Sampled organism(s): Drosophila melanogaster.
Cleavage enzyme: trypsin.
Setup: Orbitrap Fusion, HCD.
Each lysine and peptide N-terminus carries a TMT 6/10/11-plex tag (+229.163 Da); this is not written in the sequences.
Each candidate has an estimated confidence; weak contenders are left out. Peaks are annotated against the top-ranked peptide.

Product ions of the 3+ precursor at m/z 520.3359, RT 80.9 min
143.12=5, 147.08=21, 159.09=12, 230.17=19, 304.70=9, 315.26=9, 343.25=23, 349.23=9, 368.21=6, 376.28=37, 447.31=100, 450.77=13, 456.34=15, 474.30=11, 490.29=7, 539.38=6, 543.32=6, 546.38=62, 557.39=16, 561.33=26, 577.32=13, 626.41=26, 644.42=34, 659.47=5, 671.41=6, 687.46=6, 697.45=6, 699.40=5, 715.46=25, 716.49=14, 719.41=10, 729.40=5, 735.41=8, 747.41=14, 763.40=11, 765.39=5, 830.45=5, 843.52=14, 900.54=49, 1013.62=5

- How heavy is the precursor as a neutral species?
  That works out to 1557.986 Da: (m/z − 1.00728) × 3.

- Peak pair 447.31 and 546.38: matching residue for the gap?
  For a gap of 99.07, the match is valine (V), with residue mass 99.07.

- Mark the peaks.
  376.28 is y1, 447.31 is y2, 546.38 is y3, 659.47 is y4, 716.49 is y5, 343.25 is b1, 456.34 is b2, 557.39 is b3, 644.42 is b4, 715.46 is b5, 843.52 is b6, 900.54 is b7, 1013.62 is b8, 539.38 is b3-H2O, 626.41 is b4-H2O, 697.45 is b5-H2O, 315.26 is a1, 687.46 is a5, 230.17 is whole tag

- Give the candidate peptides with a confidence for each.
  LLTSAQGLVAK
How sure: 0.99